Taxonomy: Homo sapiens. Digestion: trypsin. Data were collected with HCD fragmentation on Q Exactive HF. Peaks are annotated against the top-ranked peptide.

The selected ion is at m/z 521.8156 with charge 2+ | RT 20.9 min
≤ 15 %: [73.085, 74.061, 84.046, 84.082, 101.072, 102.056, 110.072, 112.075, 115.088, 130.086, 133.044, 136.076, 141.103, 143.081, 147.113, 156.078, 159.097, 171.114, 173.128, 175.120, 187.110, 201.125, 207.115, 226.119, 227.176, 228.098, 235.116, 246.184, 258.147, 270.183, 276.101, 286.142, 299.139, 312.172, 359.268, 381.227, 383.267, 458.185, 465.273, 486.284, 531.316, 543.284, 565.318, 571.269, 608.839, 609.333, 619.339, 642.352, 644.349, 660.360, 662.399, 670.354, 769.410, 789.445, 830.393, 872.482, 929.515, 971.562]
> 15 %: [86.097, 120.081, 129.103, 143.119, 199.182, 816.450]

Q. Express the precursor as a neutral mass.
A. Take the m/z, subtract 1.00728, multiply what remains by 2, and you get 1041.617 Da.

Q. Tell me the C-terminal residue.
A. Lysine, i.e. K.

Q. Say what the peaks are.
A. {"147.11": "y1", "246.18": "y2", "359.27": "y3", "531.32": "y5", "660.36": "y6", "816.45": "y7", "465.27": "y8++", "227.18": "b2", "383.27": "b3", "129.10": "y1-H2O", "130.09": "y1-NH3", "642.35": "y6-H2O", "199.18": "a2", "258.15": "int(K(fo)E-CO)", "270.18": "int(IK(fo))", "286.14": "int(K(fo)E)", "84.05": "imm. E-H2O", "84.08": "imm. K-NH3", "86.10": "imm. L/I", "102.06": "imm. E"}

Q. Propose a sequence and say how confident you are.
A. LIK(fo)EGDIVK
Probability: 90%

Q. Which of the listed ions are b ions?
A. b2 and b3.

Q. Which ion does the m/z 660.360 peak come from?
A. m/z 660.360, ion y6, the last 6 residues (EGDIVK), charge 1+.